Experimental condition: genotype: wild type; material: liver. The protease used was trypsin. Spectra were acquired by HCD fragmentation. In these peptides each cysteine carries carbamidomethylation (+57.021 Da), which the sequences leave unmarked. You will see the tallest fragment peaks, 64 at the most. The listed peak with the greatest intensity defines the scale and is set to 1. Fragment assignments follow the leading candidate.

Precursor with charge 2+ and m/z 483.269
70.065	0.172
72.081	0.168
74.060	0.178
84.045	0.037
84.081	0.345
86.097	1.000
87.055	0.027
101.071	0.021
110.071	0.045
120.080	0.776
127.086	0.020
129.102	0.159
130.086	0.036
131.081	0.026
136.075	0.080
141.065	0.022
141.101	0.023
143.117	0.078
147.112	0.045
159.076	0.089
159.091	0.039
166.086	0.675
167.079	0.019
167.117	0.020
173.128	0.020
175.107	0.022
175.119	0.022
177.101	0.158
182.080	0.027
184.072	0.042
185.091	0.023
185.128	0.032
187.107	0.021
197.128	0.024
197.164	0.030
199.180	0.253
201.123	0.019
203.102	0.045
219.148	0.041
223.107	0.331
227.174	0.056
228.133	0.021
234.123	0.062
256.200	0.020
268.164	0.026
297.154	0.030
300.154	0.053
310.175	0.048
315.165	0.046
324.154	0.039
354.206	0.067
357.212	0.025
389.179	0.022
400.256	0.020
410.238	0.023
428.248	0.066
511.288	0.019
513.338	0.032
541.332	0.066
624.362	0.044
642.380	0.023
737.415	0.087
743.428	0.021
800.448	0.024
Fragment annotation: {"166.09": "y1 +F", "223.11": "y2 +G", "324.15": "y3 +T", "357.21": "b3 +KLD", "428.25": "b4 +A", "541.33": "b5 +L", "642.38": "b6 +T", "743.43": "b7 +T", "800.45": "b8 +G", "410.24": "b4-H2O", "400.26": "a4", "513.34": "a5", "131.08": "internal TG-CO", "141.07": "internal TG-H2O", "159.08": "internal TG", "175.11": "internal TT-CO", "185.09": "internal TT-H2O", "185.13": "internal AL", "203.10": "internal TT", "300.15": "internal LDA", "74.06": "Imm-T", "84.08": "Imm-K-NH3", "86.10": "Imm-L/I", "120.08": "Imm-F"}
Suggested sequence: KLDALTTGF - very strong, 99%
PTMs: none; Theoretical neutral mass: 964.5229 Da; Share of listed intensity explained: 64%; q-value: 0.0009; Neutral mass: 964.523 Da; Cleavage: one end was not made by the enzyme; Stretches of unproven order: K1-D3